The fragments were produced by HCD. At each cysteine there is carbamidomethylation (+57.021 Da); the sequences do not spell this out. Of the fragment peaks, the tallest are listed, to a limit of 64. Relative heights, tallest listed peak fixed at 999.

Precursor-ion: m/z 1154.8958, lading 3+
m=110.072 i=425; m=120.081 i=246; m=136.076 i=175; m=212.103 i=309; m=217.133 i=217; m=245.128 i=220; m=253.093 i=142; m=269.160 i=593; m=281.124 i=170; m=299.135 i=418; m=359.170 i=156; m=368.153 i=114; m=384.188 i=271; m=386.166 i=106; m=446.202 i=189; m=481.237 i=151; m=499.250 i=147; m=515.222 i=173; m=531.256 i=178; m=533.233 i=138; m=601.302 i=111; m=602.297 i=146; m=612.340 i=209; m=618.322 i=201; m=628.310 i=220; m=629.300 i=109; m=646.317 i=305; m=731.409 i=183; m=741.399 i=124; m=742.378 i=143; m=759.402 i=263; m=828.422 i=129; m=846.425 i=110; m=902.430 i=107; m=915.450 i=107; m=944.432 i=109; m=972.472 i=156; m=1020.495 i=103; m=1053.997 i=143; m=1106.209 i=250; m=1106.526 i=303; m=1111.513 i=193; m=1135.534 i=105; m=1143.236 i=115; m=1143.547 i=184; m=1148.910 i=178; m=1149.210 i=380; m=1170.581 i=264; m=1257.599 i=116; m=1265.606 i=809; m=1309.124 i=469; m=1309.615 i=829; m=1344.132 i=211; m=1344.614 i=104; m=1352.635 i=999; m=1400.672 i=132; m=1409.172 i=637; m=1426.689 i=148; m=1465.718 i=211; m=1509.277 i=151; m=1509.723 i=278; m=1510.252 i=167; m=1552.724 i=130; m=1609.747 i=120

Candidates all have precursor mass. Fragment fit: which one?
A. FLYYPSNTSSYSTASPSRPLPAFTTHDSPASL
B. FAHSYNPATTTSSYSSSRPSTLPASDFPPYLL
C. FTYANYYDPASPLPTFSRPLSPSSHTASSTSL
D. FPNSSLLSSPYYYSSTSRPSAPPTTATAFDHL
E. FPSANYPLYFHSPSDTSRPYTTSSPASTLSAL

Final answer: D, FPNSSLLSSPYYYSSTSRPSAPPTTATAFDHL. Matched b and y ions per candidate: 1 for A, 1 for B, 0 for C, 23 for D and 5 for E.

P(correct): 99%
Fragment annotation: 269.160: y(2), 384.188: y(3), 531.256: y(4), 602.297: y(5), 1170.581: y(11), 972.472: y(19)^2+, 1053.997: y(20)^2+, 1135.534: y(21)^2+, 1265.606: y(23)^2+, 1309.124: y(24)^2+, 1352.635: y(25)^2+, 1409.172: y(26)^2+, 1465.718: y(27)^2+, 1552.724: y(29)^2+, 1609.747: y(30)^2+, 245.128: b(2), 359.170: b(3), 446.202: b(4), 533.233: b(5), 646.317: b(6), 759.402: b(7), 846.425: b(8), 1111.513: b(20)^2+, 1344.132: y(25)-17^2+, 1400.672: y(26)-17^2+, 515.222: b(5)-18, 628.310: b(6)-18, 629.300: b(6)-17, 741.399: b(7)-18, 742.378: b(7)-17, 828.422: b(8)-18, 915.450: b(9)-18, 217.133: a(2), 618.322: a(6), 731.409: a(7), 1149.210: prec-17^3+, 212.103: internal-PN, 253.093: internal-DH, 281.124: internal-PNS-18, 299.135: internal-PNS, 386.166: internal-PNSS, 499.250: internal-PNSSL, 110.072: H immonium, 120.081: F immonium, 136.076: Y immonium, 1309.615: y(24)^2+ isotope